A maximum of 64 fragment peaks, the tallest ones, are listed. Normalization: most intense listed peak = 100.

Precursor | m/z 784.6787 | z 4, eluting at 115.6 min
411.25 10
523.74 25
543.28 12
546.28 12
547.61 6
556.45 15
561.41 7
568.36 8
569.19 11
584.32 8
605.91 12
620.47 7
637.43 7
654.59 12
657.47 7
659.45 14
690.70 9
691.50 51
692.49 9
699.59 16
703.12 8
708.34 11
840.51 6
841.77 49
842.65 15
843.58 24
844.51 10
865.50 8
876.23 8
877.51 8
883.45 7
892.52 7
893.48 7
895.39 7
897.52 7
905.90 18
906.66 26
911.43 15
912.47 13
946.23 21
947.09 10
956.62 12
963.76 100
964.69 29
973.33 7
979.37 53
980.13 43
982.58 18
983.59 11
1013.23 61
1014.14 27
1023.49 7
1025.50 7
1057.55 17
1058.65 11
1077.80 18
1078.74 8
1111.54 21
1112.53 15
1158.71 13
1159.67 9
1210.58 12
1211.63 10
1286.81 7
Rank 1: SLVDKPENVEVDEIPGQQTTLLALK[+57.0215]VDK (prob. 60%); else SLVDKPENVEVDEIPGQQTTLLALKVDK[+57.0215] (prob. 5%); else SLVDKPENVEVDEIPGQQTTLLALKVD[+57.0215]K (prob. 5%)
The fragments leave the site open.
Peaks accounted for (best match): 523.74 (y(14)³⁺), 543.28 (b(5)), 546.28 (y(4)), 556.45 (b(10)²⁺), 561.41 (y(15)³⁺), 605.91 (b(11)²⁺), 659.45 (y(5)), 841.77 (y(15)²⁺), 843.58 (y(7)), 844.51 (y(7) isotope), 883.45 (b(8)), 905.90 (y(16)²⁺), 946.23 (y(25)³⁺), 956.62 (y(8)), 963.76 (y(17)²⁺), 979.37 (y(26)³⁺), 982.58 (b(9)), 983.59 (b(9) isotope), 1013.23 (y(18)²⁺), 1057.55 (y(9)), 1058.65 (y(9) isotope), 1077.80 (y(19)²⁺), 1111.54 (b(10)), 1112.53 (b(10) isotope), 1158.71 (y(10)), 1159.67 (y(10) isotope), 1210.58 (b(11)), 1211.63 (b(11) isotope), 1286.81 (y(11))

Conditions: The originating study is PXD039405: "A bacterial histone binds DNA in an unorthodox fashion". Recorded for this sample: organism: Bdellovibrio bacteriovorus; material: cells; extract: sucrose gradient top fraction (soluble cytosolic proteins); method: LTQ Orbitrap Velos, CID, 120 min stepped gradient. Peptides were produced with trypsin as the protease. Fragmentation | CID. Fragment masses are of low resolution, good to about 0.5 m/z.